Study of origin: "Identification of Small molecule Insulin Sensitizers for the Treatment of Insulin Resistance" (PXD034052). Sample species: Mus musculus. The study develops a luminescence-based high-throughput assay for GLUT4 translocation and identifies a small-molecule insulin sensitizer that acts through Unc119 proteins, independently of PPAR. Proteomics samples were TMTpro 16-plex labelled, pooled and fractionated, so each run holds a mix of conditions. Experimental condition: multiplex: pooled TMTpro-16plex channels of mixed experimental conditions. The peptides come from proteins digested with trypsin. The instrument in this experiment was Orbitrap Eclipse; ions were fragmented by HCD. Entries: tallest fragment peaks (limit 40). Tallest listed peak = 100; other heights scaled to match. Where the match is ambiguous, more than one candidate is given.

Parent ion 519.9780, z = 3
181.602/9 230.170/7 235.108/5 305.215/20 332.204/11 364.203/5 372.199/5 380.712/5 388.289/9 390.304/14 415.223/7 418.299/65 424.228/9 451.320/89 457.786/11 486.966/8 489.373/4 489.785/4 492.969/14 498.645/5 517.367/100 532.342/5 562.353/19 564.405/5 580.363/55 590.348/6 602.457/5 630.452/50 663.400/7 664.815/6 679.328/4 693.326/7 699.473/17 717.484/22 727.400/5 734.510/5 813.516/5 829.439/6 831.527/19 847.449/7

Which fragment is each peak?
[(451.320, "y(1)"), (580.363, "y(2)"), (727.400, "y(3)"), (364.203, "y(3)(2+)"), (418.299, "b(1)"), (517.367, "b(2)"), (630.452, "b(3)"), (717.484, "b(4)"), (831.527, "b(5)"), (562.353, "y(2)-18"), (663.400, "y(3)-64"), (332.204, "y(3)-64(2+)"), (699.473, "b(4)-18"), (813.516, "b(5)-18"), (390.304, "a(1)"), (489.373, "a(2)"), (602.457, "a(3)"), (498.645, "precursor-64(3+)"), (305.215, "intact tag")]

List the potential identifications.
(tmtpro)-IVLSNM(ox)EK(tmtpro) [99%]

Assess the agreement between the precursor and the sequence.
The calculated value is m/z 519.9770, and the resulting error is +1.8 ppm.